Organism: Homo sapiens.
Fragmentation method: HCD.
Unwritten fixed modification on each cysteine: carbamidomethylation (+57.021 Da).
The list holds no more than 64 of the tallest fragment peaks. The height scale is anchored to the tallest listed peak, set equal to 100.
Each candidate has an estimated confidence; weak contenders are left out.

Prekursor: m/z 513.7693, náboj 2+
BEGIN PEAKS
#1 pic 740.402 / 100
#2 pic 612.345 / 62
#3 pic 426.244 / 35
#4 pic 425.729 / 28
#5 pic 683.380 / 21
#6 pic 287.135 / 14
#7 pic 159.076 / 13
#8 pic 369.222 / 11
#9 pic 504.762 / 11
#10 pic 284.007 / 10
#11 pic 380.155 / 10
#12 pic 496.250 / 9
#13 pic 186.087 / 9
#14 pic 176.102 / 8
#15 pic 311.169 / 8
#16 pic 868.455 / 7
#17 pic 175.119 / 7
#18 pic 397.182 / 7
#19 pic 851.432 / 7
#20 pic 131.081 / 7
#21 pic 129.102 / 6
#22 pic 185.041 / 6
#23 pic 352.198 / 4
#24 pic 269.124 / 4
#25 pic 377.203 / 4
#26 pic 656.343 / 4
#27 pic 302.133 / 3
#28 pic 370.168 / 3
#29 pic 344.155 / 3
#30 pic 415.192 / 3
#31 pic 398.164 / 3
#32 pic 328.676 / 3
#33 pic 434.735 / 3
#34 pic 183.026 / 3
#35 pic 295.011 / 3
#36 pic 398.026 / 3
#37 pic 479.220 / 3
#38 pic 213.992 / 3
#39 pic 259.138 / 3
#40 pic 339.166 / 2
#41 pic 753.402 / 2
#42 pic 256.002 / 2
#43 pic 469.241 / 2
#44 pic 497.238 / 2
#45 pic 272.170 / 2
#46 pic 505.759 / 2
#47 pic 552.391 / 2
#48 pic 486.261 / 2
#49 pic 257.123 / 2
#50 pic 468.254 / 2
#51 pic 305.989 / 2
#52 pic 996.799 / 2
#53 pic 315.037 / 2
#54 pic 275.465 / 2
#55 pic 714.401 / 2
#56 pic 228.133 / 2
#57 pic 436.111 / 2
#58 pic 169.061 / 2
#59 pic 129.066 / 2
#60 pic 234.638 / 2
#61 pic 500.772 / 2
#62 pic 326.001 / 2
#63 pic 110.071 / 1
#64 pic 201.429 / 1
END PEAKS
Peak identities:
175.119,y1 +R
272.170,y2 +P
369.222,y3 +P
426.244,y4 +G
612.345,y6 +VS
683.380,y7 +A
740.402,y8 +G
868.455,y9 +Q
434.735,y9^2
159.076,b2 +TG
287.135,b3 +Q
344.155,b4 +G
415.192,b5 +A
352.198,y3-NH3
851.432,y9-NH3
425.729,y9-H2O^2
269.124,b3-H2O
397.182,b5-H2O
398.164,b5-NH3
496.250,b6-H2O
497.238,b6-NH3
131.081,a2
259.138,a3
504.762,p-H2O^2
129.066,internal-GA
186.087,internal-GQ
228.133,internal-GAV
257.123,internal-QGA
339.166,internal-SGPP
Candidate peptides:
- TGQGAVSGPPR - firm, 99%
Chemical formula: C42H71N15O15; Calculated mass: 1025.5254 Da; Intensity explained: 77%; Bonds covered: 8 of 10; Observed mass: 1025.524 Da; Order not fixed by the main ion series: T1-G2, V6-S7